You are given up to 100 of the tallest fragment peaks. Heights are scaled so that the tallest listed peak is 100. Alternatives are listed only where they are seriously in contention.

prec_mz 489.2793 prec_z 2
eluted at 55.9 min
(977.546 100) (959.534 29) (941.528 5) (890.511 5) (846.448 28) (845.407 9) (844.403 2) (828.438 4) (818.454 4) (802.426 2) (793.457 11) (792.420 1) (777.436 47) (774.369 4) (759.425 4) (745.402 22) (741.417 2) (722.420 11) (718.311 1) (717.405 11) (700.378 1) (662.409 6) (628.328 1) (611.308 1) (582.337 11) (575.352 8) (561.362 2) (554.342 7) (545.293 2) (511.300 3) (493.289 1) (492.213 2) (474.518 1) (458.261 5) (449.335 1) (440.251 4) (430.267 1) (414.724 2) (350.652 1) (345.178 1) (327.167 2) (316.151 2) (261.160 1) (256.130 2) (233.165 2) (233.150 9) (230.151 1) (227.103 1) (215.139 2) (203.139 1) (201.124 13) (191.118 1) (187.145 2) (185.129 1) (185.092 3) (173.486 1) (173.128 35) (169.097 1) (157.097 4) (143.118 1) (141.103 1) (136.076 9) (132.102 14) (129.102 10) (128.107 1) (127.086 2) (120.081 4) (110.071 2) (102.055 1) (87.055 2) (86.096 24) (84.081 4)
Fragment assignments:
132.102 → y1
233.150 → y2
561.362 → y5
662.409 → y6
777.436 → y7
201.124 → b2
316.151 → b3
545.293 → b5
745.402 → b7
215.139 → y2-H2O
759.425 → y7-H2O
414.724 → b8-H2O^2
173.128 → a2
977.546 → prec
230.151 → int. TK
327.167 → int. DTK-H2O
345.178 → int. DTK
430.267 → int. TKLS
458.261 → int. LDTK
84.081 → K-NH3 immonium
86.096 → L/I immonium
Rank 1: SLDTKLSTL
Match probability: 99%
Alternative assignments: -
PTMs: none
Formula: C42H76N10O16
Monoisotopic mass: 976.5441 Da
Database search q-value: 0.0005
Protein match: Rhotekin-2 (RTKN2, Q8IZC4)
Neutral mass: 976.544 Da
Residues whose order the peaks leave open: S1-L2, L6-S7

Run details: Origin (species): Homo sapiens. Conditions of this sample: run type: fraction series; strain: SK-N-MC expressing HLA-A*02:01; material: cells; health: Ewing sarcoma; treatment: untreated; extract: HLA class I peptides (bb7.2 immunoprecipitation); fraction: 10. Peptides analyzed as is, no protease digest. Run on Orbitrap Fusion.